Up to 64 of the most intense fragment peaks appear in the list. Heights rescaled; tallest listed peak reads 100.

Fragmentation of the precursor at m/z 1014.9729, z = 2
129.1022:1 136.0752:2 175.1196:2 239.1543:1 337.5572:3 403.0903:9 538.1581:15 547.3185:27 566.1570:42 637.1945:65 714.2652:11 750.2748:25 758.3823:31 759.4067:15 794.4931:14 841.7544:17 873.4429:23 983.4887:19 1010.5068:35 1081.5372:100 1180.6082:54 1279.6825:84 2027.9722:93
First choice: C[Pyro-carbamidomethyl]SGDYAIVVAHNPDTGITR
ID confidence: medium, 70%
Runners-up: something else [very low, 30%]
Peak annotations: 136.0752: imm. Y | 175.1196: y1+ | 403.0903: b4+ | 538.1581: a5+ | 547.3185: y5+ | 566.1570: b5+ | 637.1945: b6+ | 750.2748: b7+ | 759.4067: y7+ | 873.4429: y8+ | 1010.5068: y9+ | 1081.5372: y10+ | 1180.6082: y11+ | 1279.6825: y12+

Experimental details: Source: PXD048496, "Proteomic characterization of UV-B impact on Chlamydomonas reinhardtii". Sample origin: Chlamydomonas reinhardtii. Sample details: material: cells, membrane-enriched pellet; treatment: UV-B; time: 16 h; medium: High Salt Medium. The peptides result from digestion with trypsin. Source instrument: Q Exactive HF.